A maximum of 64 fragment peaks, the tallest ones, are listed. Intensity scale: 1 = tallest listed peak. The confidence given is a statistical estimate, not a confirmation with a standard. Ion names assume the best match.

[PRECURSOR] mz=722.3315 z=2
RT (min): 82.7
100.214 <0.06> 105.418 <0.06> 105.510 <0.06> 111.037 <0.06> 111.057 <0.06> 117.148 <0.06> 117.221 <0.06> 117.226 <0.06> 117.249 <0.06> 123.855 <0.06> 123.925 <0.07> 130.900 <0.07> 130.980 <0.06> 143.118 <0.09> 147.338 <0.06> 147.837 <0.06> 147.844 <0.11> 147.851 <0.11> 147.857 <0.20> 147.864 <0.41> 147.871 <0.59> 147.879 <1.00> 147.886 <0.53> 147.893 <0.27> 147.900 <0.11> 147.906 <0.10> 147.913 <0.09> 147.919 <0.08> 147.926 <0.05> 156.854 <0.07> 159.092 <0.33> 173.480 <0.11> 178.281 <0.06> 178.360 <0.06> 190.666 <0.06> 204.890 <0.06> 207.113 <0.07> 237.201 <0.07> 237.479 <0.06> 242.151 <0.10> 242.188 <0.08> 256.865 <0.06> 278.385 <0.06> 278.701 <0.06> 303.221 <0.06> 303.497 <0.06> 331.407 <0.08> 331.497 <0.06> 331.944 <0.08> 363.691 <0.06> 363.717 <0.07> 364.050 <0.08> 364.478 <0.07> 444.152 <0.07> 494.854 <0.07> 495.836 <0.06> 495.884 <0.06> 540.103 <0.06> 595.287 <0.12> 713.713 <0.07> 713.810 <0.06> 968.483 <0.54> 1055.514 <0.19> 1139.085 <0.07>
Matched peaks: 595.287 y5, 968.483 y8 +PYL, 1055.514 y9 +S, 713.810 prec-NH3++, 159.092 imm(W)
Rank 1: SDWSPYLGDFTR (0.90)
Modifications: none
Elemental formula: C66H90N16O21
Calculated monoisotopic mass: 1442.6466 Da
Error: +1.2 ppm
Share of listed intensity explained: 16%
Protein match: Organic solvent tolerance protein, putative (DVU_0954, Q72DH5)
Protein's organism: Nitratidesulfovibrio vulgaris
Neutral mass: 1442.648 Da
Residues whose order the peaks leave open: S1-W3, P5-L7, G8-R12

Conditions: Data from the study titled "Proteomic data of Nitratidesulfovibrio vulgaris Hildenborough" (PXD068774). The biological material was derived from Nitratidesulfovibrio vulgaris str. Hildenborough. The study examines how the sulfonamide antibiotic sulfamethoxazole (SMX) affects the physiology and proteome of the sulfate-reducing bacterium Nitratidesulfovibrio vulgaris Hildenborough, which transforms SMX anaerobically. Triplicate cultures grown on hydrogen plus acetate with sulfate, with or without 100 µM SMX, and SMX cultures grown with lactate and sulfate were harvested in stationary phase for label-free shotgun proteomics. Enzyme: trypsin. Instrument: Orbitrap Fusion, HCD.